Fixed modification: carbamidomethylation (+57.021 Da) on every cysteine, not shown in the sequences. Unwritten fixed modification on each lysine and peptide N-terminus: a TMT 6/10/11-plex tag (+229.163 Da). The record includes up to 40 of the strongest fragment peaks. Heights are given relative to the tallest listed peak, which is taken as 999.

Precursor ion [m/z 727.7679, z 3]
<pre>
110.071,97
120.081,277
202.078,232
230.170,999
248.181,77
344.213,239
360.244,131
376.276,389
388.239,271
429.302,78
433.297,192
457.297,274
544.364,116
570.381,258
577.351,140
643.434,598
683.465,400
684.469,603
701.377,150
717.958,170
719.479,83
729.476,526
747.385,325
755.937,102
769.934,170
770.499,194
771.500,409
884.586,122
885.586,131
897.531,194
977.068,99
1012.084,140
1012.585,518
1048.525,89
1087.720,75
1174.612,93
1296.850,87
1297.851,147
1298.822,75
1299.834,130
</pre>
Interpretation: GTPFDFTVSKPIGK (90%)
Modifications: only the fixed ones
Formula: C94[13C]12H168N19[15N]3O26
Matched intensity: 44%
Cleavages seen: 6 of 13
Protein: Aldose 1-epimerase (EU348_20815, A0A411DSX1)
Observed mass: 2180.282 Da
Order not shown by the fragments: G1-T2, P3-D5, F6-V8, S9-K10, P11-I12
Peak identities: 120.081 F immonium, 230.170 whole tag, 360.244 a_2, 376.276 y_1, 388.239 b_2, 433.297 y_2, 457.297 a_3, 544.364 y_6^2, 643.434 y_4, 717.958 y_9^2, 747.385 b_5, 769.934 b_10^2, 897.531 y_12^2, 1087.720 y_6

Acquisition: Species: Chryseobacterium sp. P567. Sample conditions: strain: WX1; material: cells; time: 24 h; medium: doxycycline degradation medium. Proteins were subjected to digestion with trypsin. Spectra were acquired by HCD fragmentation; the instrument was Orbitrap Exploris 480.